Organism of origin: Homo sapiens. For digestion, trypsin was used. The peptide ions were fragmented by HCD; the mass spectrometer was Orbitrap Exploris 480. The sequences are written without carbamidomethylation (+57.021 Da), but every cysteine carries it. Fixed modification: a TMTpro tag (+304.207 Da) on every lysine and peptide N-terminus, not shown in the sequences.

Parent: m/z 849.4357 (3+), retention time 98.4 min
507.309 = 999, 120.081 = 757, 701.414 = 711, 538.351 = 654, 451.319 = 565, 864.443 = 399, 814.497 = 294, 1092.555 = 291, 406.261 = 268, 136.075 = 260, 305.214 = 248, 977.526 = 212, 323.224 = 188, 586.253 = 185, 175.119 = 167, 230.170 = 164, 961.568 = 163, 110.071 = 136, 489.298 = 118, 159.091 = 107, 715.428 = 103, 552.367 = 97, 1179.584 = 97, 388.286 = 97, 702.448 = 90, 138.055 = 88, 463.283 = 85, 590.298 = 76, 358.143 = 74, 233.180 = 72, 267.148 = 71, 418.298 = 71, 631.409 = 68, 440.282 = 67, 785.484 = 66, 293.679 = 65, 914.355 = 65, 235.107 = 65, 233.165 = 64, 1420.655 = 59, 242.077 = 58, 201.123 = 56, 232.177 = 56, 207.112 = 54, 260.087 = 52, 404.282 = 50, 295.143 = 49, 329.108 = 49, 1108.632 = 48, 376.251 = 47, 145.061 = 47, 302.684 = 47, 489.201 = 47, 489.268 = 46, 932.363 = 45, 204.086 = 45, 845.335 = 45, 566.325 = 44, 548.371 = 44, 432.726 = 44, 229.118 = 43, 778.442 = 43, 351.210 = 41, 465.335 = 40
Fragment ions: 120.081 imm. F | 136.075 imm. Y | 145.061 GS internal | 201.123 LD-28 internal | 207.112 SF-28 internal | 229.118 LD internal | 235.107 SF internal | 242.077 SDG-18 internal | 260.087 SDG internal | 267.148 FF-28 internal | 295.143 FF internal | 305.214 intact tag | 351.210 y3(2+) | 358.143 PPM(diox) internal | 406.261 b1 | 451.319 y1 | 489.201 PM(diox)LD internal | 489.298 b2-18 | 507.309 b2 | 538.351 y2 | 586.253 PPM(diox)LD internal | 701.414 b4 | 814.497 y4 | 864.443 b5 | 961.568 y5 | 977.526 b6 | 1092.555 b7 | 1108.632 y6 | 1179.584 b8 | 1420.655 b11-18
Call: TTPPM(diox)LDSDGSFFLYSK
Est. probability: 85%
Alternatives: other (prob. 15%)
PTMs: dioxidation on M5
Molecular formula: C103[13C]14H178N20[15N]4O36S
Bond coverage: 13 of 16
Neutral mass: 2545.285 Da
Residues whose order the peaks leave open: D9-S11